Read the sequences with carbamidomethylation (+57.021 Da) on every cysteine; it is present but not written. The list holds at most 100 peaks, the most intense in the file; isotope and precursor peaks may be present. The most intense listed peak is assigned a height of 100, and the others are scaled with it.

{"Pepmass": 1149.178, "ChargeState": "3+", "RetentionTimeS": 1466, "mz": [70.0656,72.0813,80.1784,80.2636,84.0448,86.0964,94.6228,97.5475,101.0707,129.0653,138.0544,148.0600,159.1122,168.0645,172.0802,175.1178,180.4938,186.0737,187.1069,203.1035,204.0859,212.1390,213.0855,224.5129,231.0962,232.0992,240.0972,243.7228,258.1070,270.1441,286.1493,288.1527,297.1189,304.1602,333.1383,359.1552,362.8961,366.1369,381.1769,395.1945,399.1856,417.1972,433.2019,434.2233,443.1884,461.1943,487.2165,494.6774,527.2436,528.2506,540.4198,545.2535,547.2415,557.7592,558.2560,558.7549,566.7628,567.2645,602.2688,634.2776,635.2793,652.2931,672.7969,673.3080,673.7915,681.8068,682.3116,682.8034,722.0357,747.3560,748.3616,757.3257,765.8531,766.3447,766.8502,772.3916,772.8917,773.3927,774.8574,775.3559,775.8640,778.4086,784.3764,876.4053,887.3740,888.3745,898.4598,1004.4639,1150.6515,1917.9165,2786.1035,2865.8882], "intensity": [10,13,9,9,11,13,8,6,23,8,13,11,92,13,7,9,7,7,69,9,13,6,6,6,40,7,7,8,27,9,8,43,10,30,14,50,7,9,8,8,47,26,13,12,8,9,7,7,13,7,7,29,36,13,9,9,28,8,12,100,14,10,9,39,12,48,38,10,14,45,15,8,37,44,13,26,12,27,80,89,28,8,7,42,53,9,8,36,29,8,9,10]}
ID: LAEQAERYDDMATCMKAVTEQGAELSNEER [90%]
Elemental formula: C139H225N41O55S3
Theoretical neutral mass: 3444.5232 Da
Share of listed intensity explained: 34%
Precursor neutral mass: 3444.512 Da
Fragment matches: y5 = 634.2776, int TEQ = 359.1552, y12++ = 681.8068, y6 = 747.3560, y7 = 876.4053, y12++ isotope = 682.3116, y9 = 1004.4639, y4 = 547.2415, y2 = 304.1602, y10++ = 566.7628, int GAE = 258.1070, imm. Q = 101.0707, y6 isotope = 748.3616, y5 isotope = 635.2793, y10-H2O++ = 557.7592, imm. V = 72.0813, y3 = 433.2019, imm. L/I = 86.0964, imm. E-H2O = 84.0448, y12-H2O++ = 672.7969, y10-H2O++ 2nd isotope = 558.7549, y10-H2O++ isotope = 558.2560, y1 = 175.1178, y10++ isotope = 567.2645, y2-H2O = 286.1493, int GAE-H2O = 240.0972

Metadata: Material from Homo sapiens was analysed. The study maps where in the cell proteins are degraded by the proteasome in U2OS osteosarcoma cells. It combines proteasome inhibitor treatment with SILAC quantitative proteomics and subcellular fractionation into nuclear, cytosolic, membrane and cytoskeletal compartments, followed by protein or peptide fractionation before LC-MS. Recorded for this sample: strain: U2OS; material: cells; method: SILAC labelling, Q Exactive. For digestion, trypsin was used. These are HCD spectra.